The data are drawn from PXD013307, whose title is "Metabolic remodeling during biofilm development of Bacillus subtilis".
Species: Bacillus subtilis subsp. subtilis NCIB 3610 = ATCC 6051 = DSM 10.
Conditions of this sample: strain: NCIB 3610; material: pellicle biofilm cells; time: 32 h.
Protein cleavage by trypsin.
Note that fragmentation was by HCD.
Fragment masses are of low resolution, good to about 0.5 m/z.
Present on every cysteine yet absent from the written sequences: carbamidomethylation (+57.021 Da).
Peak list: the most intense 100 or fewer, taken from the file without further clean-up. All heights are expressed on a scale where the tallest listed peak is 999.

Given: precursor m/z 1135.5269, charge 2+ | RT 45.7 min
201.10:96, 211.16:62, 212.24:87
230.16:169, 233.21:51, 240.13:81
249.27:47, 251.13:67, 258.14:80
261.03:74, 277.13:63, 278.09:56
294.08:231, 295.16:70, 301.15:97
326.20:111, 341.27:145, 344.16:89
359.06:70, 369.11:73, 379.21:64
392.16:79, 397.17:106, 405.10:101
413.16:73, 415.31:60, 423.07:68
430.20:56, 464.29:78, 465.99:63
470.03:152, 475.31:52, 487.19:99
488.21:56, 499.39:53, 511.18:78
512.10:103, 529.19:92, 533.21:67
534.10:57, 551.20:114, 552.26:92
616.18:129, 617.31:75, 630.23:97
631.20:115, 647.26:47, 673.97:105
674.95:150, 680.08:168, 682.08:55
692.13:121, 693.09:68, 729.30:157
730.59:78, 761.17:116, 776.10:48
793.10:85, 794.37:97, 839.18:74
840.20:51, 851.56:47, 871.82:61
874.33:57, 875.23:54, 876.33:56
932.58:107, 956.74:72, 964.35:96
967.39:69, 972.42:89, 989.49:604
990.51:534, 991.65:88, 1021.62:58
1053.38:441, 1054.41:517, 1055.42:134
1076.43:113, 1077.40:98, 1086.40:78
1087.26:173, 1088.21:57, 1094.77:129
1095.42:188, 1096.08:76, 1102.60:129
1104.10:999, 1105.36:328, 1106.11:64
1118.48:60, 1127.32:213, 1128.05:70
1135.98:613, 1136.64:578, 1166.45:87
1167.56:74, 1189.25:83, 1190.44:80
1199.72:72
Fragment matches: y2+ +M[Oxidation]K = 294.08; y3+ +E = 423.07; y4+ +Q = 551.20; y5+ +E = 680.08; y6+ +L = 793.10; y8+ +PY = 1053.38; y9+ +I = 1166.45; b3+ +EVD = 344.16; b5+ +AN = 529.19; b6+ +Y = 692.13; b7+ +F = 839.18; b8+ +Q = 967.39; b9+ +H = 1104.10; y3-H2O+ = 405.10; b3-H2O+ = 326.20; b4-H2O+ = 397.17; b5-H2O+ = 511.18; b5-NH3+ = 512.10; b6-NH3+ = 674.95; b9-H2O+ = 1086.40; b9-NH3+ = 1087.26; a2+ = 201.10; b6+ 13C = 693.09; b7+ 13C = 840.20; b9-NH3+ 13C = 1088.21; y9+ 13C = 1167.56
Top hit: EVDANYFQHIPYLEQEM[Oxidation]K
Confidence: confident
Modifications: oxidation on M17; Calculated monoisotopic mass: 2269.0361 Da; Precursor error: +1.4 ppm; Bonds covered: 12 of 17; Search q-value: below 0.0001; Species: Bacillus subtilis; Observed mass: 2269.039 Da; Residues whose order the peaks leave open: E1-D3, A4-N5, P11-Y12, M17-K18